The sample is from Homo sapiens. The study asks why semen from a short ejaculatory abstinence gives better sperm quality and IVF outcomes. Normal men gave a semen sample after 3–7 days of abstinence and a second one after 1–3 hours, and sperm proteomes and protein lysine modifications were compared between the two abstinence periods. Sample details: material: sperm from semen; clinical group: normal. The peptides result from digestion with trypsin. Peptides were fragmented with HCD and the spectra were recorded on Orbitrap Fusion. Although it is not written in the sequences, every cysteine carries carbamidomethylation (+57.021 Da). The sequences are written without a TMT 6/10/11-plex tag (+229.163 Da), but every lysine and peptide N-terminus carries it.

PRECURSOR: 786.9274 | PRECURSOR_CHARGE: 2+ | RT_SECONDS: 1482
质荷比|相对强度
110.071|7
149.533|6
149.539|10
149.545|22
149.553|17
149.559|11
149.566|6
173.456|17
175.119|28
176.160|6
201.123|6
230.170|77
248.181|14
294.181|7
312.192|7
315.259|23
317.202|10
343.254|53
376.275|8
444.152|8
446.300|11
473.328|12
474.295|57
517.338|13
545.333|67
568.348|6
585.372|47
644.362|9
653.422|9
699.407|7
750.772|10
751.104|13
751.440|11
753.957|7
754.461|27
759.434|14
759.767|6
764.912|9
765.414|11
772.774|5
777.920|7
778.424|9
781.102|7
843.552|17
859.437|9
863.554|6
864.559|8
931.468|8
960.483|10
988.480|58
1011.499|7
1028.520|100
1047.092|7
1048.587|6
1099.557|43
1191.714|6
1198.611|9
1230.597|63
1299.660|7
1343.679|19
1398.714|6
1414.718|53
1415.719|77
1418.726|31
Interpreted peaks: 175.12 = y1 +R, 585.37 = y5, 931.47 = y8 +GCE, 1028.52 = y9 +P, 1099.56 = y10 +A, 1230.60 = y11 +M, 343.25 = b1 +L, 474.30 = b2 +M, 545.33 = b3 +A, 699.41 = b5 +PG, 859.44 = b6 +C, 988.48 = b7 +E, 1198.61 = b9 +PL, 1299.66 = b10 +T, 568.35 = y5-NH3, 1011.50 = y9-NH3, 315.26 = a1, 446.30 = a2, 517.34 = a3, 960.48 = a7, 777.92 = parent-H2O^2+, 201.12 = internal TV, 294.18 = internal PLT-H2O, 312.19 = internal PLT, 444.15 = internal PGCE, 230.17 = cleaved tag, 778.42 = parent-H2O^2+ isotope
Match: LMAPGCEPLTVR (very strong, 99%)
Calculated mass: 1571.8367 Da | Share of listed intensity explained: 59% | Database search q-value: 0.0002 | Protein: L-fucose kinase (FCSK, Q8N0W3) | Observed mass: 1571.840 Da | Order taken from the database: P8-L9